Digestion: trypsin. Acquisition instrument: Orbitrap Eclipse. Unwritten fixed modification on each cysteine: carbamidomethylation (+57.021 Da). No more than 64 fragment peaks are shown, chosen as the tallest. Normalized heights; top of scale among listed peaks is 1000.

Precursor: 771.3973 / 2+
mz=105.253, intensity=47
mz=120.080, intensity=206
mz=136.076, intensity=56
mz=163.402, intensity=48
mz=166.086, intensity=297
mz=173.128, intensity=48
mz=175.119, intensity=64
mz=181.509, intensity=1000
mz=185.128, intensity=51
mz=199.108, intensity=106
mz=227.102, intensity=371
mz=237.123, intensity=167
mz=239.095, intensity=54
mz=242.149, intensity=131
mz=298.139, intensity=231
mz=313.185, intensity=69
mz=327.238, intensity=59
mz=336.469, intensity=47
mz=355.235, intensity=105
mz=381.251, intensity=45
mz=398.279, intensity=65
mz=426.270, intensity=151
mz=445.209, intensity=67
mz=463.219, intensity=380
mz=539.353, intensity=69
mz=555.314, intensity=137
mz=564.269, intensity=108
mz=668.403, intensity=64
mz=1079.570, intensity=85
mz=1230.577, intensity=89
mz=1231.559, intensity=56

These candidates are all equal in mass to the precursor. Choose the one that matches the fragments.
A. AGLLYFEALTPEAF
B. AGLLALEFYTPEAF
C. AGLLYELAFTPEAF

Select B (AGLLALEFYTPEAF). Ion matches (b and y): 7 for A, 10 for B and 7 for C.

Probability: 0.99
Matched peaks: [(463.219, "y4"), (227.102, "int(PE)"), (166.086, "y1"), (298.139, "int(PEA)"), (120.080, "imm(F)"), (237.123, "y2"), (426.270, "b5"), (242.149, "b3"), (564.269, "y5"), (199.108, "int(TP)"), (355.235, "b4"), (1079.570, "b10"), (539.353, "b6"), (445.209, "y4-H2O"), (398.279, "a5"), (668.403, "b7"), (327.238, "a4"), (136.076, "imm(Y)"), (185.128, "int(LA)")]